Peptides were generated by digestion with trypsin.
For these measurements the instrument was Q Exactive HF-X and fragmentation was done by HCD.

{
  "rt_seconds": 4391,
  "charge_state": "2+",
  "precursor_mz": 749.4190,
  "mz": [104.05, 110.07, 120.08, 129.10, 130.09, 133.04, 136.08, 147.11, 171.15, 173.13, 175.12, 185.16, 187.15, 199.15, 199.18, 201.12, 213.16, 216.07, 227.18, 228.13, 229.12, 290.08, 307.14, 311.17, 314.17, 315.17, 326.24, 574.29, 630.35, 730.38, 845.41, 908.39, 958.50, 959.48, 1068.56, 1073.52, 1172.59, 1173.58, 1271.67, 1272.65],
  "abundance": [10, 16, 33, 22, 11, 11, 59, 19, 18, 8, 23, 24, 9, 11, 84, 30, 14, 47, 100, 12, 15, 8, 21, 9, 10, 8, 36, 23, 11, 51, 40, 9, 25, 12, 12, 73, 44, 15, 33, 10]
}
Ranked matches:
* LIVVDIDGVGENVR (99%)
Theoretical neutral mass: 1496.8199 Da | Error: +2.4 ppm | Bond coverage: 8 of 13 | Measured neutral mass: 1496.823 Da
Assigned peaks: 175.12 = y1+, 185.16 = internal-IV-CO, 199.18 = a2+, 201.12 = internal-DI-CO, 213.16 = internal-IV, 227.18 = b2+, 229.12 = internal-DI, 314.17 = internal-VVD, 326.24 = b3+, 574.29 = y5+, 730.38 = y7+, 845.41 = y8+, 958.50 = y9+, 1073.52 = y10+, 1172.59 = y11+, 1271.67 = y12+